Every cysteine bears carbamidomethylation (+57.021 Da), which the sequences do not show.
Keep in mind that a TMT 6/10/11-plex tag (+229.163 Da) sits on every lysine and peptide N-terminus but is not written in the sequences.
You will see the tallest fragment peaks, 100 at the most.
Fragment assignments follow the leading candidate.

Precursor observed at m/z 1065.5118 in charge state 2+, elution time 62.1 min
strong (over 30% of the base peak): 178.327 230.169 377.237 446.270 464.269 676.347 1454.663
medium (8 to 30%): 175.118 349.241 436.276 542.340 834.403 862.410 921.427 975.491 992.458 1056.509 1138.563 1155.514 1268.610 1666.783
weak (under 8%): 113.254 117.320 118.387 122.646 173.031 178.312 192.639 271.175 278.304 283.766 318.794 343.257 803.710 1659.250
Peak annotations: 175.118: y1 | 230.169: whole tag | 271.175: y2-NH3 | 349.241: a1 | 377.237: b1 | 436.276: a2 | 446.270: y4 | 464.269: b2 | 676.347: b4 | 834.403: y8 | 862.410: b6 | 921.427: y9 | 975.491: b7 | 992.458: y10 | 1056.509: p-H2O^2+ | 1138.563: b8 | 1155.514: y11 | 1268.610: y12 | 1454.663: y14
Possible identities:
1. FSPDGELYASGSEDGTLR - 99%
PTMs: only the fixed ones | Molecular formula: C89[13C]4H141N22[15N]O34 | Monoisotopic mass: 2129.0116 Da | Residues whose order the peaks leave open: P3-D4, G5-E6, G11-D14, G15-L17

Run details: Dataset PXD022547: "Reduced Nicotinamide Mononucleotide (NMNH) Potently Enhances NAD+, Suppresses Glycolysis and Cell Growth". Sample organism: Homo sapiens. Conditions of this sample: material: cultured cells. Protease: trypsin. Fragmentation by HCD; spectra measured on Orbitrap Fusion Lumos.